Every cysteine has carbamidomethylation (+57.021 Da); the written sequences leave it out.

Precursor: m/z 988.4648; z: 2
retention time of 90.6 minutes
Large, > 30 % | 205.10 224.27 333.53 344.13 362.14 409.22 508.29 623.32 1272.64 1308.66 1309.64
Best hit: MTELETAM[Oxidation]GM[Oxidation]IIDVFSR
Estimated confidence: 90%
Other contenders: none found
Chemical formula: C83H138N20O29S3; Calculated monoisotopic mass: 1974.9101 Da; Explained intensity: 68%; Backbone bonds with an ion: 4 of 16; Species: Homo sapiens; Neutral mass: 1974.915 Da; Order not fixed by the main ion series: M1-E3, L4-I12, F15-R17
Ions assigned: 205.10 = a2, 344.13 = b3-H2O, 362.14 = b3, 409.22 = y3, 508.29 = y4, 623.32 = y5, 1308.66 = y12-CH4SO

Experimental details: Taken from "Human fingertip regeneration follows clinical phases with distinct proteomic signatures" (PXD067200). The sample derives from Homo sapiens. Experimental condition: material: wound fluid; clinical group: fingertip amputation wound; treatment: silicone finger cap. For digestion, trypsin was used. The spectra were recorded on Q Exactive HF.